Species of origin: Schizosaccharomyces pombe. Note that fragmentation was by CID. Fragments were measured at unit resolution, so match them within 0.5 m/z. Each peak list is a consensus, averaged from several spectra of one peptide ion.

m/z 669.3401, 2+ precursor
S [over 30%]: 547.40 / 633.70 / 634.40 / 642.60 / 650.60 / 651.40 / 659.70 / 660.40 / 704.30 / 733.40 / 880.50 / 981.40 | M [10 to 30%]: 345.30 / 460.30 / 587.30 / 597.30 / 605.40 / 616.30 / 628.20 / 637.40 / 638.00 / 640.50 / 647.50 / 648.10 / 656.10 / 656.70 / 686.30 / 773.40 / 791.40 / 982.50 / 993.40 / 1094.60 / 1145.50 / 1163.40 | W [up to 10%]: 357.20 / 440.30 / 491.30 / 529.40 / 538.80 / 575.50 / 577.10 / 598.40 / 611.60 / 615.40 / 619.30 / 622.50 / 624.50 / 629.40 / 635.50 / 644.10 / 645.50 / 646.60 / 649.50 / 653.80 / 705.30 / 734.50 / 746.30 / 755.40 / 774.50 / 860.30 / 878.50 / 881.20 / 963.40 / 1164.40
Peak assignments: y3 = 345.30 | y4 = 460.30 | y5 = 547.40 | y6 = 634.40 | y7 = 733.40 | y8 = 880.50 | y9 = 981.40 | y9(2+) = 491.30 | y10 = 1094.60 | y11(2+) = 597.30 | b4 = 357.20 | b6 = 605.40 | b7 = 704.30 | b8 = 791.40 | b9 = 878.50 | b10 = 993.40 | b12 = 1163.40 | y5-18 = 529.40 | y6-18 = 616.30 | y9-18 = 963.40 | y10-18(2+) = 538.80 | b5-18 = 440.30 | b6-18 = 587.30 | b7-18 = 686.30 | b8-18 = 773.40 | b9-18 = 860.30 | b12-18 = 1145.50 | p-18(2+) = 660.40 | y6+i = 635.50 | b7+i = 705.30 | y7+i = 734.50 | b8-18+i = 774.50 | y9+i = 982.50 | b12+i = 1164.40
Interpretation: GSVITM(+15.99)VSSDGLR
Match confidence: 99%
Modified residues: oxidation on M6
Calculated mass: 1336.6657 Da
Intensity explained: 59%